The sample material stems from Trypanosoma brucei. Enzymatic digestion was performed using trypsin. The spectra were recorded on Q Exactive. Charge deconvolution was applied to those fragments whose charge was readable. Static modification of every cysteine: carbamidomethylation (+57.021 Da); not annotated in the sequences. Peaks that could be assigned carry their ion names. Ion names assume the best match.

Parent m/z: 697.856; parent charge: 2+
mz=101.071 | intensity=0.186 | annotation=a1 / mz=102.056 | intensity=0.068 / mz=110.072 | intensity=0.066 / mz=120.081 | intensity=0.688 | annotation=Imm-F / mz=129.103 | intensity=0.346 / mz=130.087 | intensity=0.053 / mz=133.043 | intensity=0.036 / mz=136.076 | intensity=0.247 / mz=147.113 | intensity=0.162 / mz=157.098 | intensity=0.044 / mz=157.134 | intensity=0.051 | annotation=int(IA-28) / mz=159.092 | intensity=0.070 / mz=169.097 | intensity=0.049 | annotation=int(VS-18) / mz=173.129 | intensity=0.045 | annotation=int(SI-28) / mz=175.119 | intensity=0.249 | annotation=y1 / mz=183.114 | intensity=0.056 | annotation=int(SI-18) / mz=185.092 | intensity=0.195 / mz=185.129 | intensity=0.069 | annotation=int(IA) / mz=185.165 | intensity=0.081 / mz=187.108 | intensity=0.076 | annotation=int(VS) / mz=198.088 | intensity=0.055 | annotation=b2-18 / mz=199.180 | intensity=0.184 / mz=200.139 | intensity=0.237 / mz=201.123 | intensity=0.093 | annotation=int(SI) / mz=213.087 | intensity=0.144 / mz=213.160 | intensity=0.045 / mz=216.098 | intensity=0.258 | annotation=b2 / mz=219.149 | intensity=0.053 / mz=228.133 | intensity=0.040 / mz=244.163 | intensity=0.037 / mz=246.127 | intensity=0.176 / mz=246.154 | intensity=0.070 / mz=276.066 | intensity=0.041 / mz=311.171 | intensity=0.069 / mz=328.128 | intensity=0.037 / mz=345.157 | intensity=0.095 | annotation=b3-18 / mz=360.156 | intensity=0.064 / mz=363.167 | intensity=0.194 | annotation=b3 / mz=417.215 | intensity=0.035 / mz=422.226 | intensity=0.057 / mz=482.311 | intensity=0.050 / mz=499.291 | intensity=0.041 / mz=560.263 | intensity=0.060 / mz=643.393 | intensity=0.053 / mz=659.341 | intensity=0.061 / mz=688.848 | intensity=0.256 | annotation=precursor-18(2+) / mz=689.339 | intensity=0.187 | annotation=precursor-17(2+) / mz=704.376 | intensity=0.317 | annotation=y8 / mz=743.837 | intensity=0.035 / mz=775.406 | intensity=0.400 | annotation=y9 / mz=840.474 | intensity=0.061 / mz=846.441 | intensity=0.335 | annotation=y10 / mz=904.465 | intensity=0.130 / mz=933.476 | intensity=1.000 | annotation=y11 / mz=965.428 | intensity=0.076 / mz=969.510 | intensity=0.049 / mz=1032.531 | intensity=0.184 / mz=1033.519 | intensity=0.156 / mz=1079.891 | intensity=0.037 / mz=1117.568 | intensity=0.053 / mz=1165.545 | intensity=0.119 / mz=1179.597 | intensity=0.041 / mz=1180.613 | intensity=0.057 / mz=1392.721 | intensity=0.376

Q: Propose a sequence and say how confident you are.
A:
1) QSFVSAAGSIASGGR | 99%

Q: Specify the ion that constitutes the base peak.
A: m/z 933.476 is y11: the last 11 residues (SAAGSIASGGR), charge 1+.

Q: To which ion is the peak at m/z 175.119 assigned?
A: The signal at m/z 175.119 corresponds to y1, namely the last residue (R), charge 1+.